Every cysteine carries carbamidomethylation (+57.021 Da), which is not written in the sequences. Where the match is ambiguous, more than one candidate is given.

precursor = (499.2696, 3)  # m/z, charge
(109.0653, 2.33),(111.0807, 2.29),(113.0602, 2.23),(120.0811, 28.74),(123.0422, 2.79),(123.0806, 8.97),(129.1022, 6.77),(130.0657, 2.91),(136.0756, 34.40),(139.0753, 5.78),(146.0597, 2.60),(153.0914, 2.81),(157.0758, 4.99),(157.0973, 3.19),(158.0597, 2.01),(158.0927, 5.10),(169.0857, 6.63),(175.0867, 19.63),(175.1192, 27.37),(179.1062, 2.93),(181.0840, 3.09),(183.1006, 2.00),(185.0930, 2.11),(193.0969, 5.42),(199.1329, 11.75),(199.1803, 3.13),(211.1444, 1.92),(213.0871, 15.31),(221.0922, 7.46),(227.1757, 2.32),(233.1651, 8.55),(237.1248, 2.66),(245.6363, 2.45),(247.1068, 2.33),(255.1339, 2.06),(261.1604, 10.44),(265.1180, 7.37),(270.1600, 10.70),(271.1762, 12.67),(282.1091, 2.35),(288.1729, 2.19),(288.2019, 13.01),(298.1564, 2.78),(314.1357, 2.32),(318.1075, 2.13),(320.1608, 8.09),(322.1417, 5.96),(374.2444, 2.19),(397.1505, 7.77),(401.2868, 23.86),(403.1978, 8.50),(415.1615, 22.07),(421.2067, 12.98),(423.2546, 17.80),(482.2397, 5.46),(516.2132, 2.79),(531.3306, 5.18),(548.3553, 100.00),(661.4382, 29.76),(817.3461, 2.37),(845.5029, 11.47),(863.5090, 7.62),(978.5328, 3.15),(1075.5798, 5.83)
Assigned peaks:
m/z 120.0811: immonium F
m/z 129.1022: a2
m/z 136.0756: immonium Y
m/z 157.0973: b2
m/z 158.0927: y1-NH3
m/z 175.1192: y1
m/z 185.0930: int(PD-CO)
m/z 193.0969: int(GY-CO)
m/z 199.1803: int(LL-CO)
m/z 213.0871: int(PD)
m/z 221.0922: int(GY)
m/z 227.1757: int(LL)
m/z 233.1651: int(IF-CO)
m/z 237.1248: int(YT-CO)
m/z 247.1068: int(YT-H2O)
m/z 261.1604: int(IF)
m/z 265.1180: int(YT)
m/z 271.1762: y2-NH3
m/z 288.2019: y2
m/z 314.1357: int(TPD)
m/z 318.1075: int(DW(ox))
m/z 320.1608: b3
m/z 322.1417: int(GYT)
m/z 374.2444: int(IFL)
m/z 401.2868: y3
m/z 403.1978: b4-H2O
m/z 415.1615: int(PDW(ox))
m/z 421.2067: b4
m/z 531.3306: y4-NH3
m/z 548.3553: y4
m/z 661.4382: y5
m/z 817.3461: b7-H2O
m/z 863.5090: y6
m/z 978.5328: y7
m/z 1075.5798: y8
Sequences that fit: {"VGYTPDW(ox)IFLLR": "90%"}
PTMs: oxidation on W7 | Error: -0.1 ppm | Matched intensity: 74% | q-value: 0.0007 | Observed mass: 1494.787 Da

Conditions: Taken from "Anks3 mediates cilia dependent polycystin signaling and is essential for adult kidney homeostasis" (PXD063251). Taxon: Mus musculus. Recorded for this sample: strain: Pkd1 flox/flox; Pax8rtTA; TetOCre; material: primary kidney cell culture; extract: anti-Anks3 immunoprecipitate, 75 kDa gel band. Proteins were cut into peptides with trypsin. For these measurements the instrument was Q Exactive Plus.